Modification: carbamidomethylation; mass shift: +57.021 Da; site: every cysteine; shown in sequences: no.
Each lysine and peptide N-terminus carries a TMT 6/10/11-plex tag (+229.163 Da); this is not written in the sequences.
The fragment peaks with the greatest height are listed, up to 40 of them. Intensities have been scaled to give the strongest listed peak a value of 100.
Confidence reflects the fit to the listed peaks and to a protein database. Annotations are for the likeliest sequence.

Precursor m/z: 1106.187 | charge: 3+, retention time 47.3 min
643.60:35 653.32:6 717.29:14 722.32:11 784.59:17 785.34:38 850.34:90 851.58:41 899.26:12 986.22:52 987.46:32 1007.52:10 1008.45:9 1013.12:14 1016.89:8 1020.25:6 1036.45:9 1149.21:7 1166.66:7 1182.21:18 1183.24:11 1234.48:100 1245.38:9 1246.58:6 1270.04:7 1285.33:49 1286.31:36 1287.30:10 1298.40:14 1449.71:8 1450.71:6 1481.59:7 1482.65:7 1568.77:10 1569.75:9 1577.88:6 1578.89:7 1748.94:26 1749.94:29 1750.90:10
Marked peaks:
717.29 → y7
986.22 → y10 +P[Oxidation]GV
1285.33 → y13 +P[Oxidation]GE
643.60 → y13++
1568.77 → y16 +PGE
785.34 → y16++
1036.45 → y21++
1149.21 → y23++ +PQ
1234.48 → y25++ +P[Oxidation]G
1270.04 → y26++ +A
1298.40 → y27++ +G
722.32 → b6
850.34 → b8 +GA
1020.25 → b10 +P[Oxidation]G
1245.38 → b12 +PQ
1449.71 → b14 +GF
1577.88 → b15 +Q
1748.94 → b17 +GN
1016.89 → b20++ +PGE
1007.52 → b20-H2O++
1286.31 → y13 isotope
1450.71 → b14 isotope
1569.75 → y16 isotope
1578.89 → b15 isotope
1749.94 → b17 isotope
Plausible peptides:
* GPP[Oxidation]GPAGAP[Oxidation]GPQGFQGNPGEP[Oxidation]GEP[Oxidation]GVSGPM[Oxidation]GPR 20%
* GPP[Oxidation]GPAGAP[Oxidation]GPQGFQGNPGEP[Oxidation]GEP[Oxidation]GVSGP[Oxidation]MGPR 5%
* GPP[Oxidation]GPAGAP[Oxidation]GPQGFQGNPGEP[Oxidation]GEP[Oxidation]GVSGPMGP[Oxidation]R 5%
The peaks do not settle the modification site.

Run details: The sample was taken from Homo sapiens. Experimental condition: run type: fraction series; material: hiPSC-derived pancreatic endocrine cells and adult pancreatic islets (mixed in TMT pool); extract: basic pH reversed-phase peptide fraction. Enzyme: trypsin. Spectra were acquired by CID fragmentation; the instrument was Orbitrap Fusion. Expect fragment mass errors of up to 0.5 m/z.